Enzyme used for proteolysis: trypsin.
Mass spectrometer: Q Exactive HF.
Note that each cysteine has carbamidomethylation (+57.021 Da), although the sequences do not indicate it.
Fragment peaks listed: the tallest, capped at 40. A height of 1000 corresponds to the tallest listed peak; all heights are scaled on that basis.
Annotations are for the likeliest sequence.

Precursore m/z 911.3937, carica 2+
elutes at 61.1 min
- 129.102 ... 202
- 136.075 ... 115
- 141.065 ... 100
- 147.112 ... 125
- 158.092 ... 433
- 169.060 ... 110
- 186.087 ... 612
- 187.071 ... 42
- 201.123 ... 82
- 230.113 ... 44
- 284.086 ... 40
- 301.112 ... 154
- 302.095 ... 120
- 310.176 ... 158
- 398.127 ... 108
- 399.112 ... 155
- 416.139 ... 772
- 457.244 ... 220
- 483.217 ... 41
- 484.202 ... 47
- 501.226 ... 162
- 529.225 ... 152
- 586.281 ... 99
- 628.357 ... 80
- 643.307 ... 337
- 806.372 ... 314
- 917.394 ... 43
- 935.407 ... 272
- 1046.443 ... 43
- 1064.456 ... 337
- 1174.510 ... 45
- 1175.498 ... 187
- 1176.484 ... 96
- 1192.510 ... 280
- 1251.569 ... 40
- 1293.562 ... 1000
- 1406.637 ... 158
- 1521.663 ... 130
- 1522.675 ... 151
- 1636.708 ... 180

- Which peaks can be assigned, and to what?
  {"147.112": "y1", "310.176": "y2", "457.244": "y3", "586.281": "y4", "643.307": "y5", "806.372": "y6", "935.407": "y7", "1064.456": "y8", "1192.510": "y9", "1293.562": "y10", "1406.637": "y11", "1521.663": "y12", "1636.708": "y13", "186.087": "b2", "301.112": "b3", "416.139": "b4", "529.225": "b5", "129.102": "y1-H2O", "917.394": "y7-H2O", "1046.443": "y8-H2O", "1174.510": "y9-H2O", "1175.498": "y9-NH3", "169.060": "b2-NH3", "284.086": "b3-NH3", "398.127": "b4-H2O", "399.112": "b4-NH3", "158.092": "a2", "501.226": "a5", "187.071": "int AD", "230.113": "int TQ", "302.095": "int ADD", "136.075": "imm. Y", "1522.675": "y12 M+1"}

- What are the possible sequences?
  NADDITQEEYGEFYK
How sure: 99%

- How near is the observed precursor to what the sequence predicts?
  Taking 911.3943 as the calculated m/z, the error equals -0.7 ppm.

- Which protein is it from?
  Heat shock protein 83 (A0A7M7GKI1), residues 292 to 306.

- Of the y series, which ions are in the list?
  y1, y2, y3, y4, y5, y6, y7, y8, y9, y10, y11, y12 and y13.

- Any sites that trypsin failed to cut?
  It has none.